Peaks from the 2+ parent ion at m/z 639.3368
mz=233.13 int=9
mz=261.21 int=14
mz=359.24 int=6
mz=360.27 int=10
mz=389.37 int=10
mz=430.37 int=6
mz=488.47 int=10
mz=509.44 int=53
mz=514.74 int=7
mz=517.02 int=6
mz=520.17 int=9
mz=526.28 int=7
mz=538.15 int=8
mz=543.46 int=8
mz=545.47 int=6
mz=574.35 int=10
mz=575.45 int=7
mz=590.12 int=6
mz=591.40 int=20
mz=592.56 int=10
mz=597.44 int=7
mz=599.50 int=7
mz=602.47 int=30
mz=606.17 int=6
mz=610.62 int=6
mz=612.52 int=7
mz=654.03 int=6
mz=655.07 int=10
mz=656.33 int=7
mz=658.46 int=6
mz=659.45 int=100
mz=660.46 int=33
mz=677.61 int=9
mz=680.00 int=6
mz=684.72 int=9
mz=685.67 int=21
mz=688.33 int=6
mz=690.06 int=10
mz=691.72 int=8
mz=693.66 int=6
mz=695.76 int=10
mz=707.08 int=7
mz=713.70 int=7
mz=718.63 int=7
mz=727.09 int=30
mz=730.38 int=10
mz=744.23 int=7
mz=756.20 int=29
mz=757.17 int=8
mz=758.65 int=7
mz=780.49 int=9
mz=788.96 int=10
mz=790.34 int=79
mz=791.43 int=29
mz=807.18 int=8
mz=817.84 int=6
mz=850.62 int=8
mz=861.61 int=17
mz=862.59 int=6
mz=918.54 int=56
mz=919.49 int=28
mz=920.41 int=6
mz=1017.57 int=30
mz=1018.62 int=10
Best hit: FLVGAMGGDAALR (prob. 0.99)
Modified residues: none
Molecular formula: C56H92N16O16S
Precursor mass error: -0.6 ppm
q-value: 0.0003
From protein: AAA family ATPase (FQA18_00705, A0A558GFI9)
Protein positions: 238-250
Observed mass: 1276.659 Da
Ions assigned:
ion	m/z
a2	233.13
b2	261.21
y3	359.24
b3	360.27
a4	389.37
y4	430.37
b5	488.47
y11^2	509.44
y5	545.47
a6	591.40
y6	602.47
b7-18	658.46
y7	659.45
y7 M+1	660.46
y8	790.34
y8 M+1	791.43
y9	861.61
y9 M+1	862.59
y10	918.54
y11	1017.57
y11 M+1	1018.62

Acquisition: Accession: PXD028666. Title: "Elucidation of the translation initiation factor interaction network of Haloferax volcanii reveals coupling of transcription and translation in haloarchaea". The biological source of the sample is Haloferax volcanii. The study maps the protein-protein interaction network of archaeal translation initiation factors and RNA polymerase subunits in Haloferax volcanii. N-terminally His6-tagged baits were overproduced in deletion or wild-type strains, affinity isolated under high salt, and co-isolated proteins identified by LC-MS/MS, with DHFR-overproducing and empty-vector strains as negative controls, in three biological replicates. Enzyme: trypsin. Run on LTQ Orbitrap Velos, fragmented with CID. Low-resolution MS/MS; allow 0.5 m/z on fragment masses.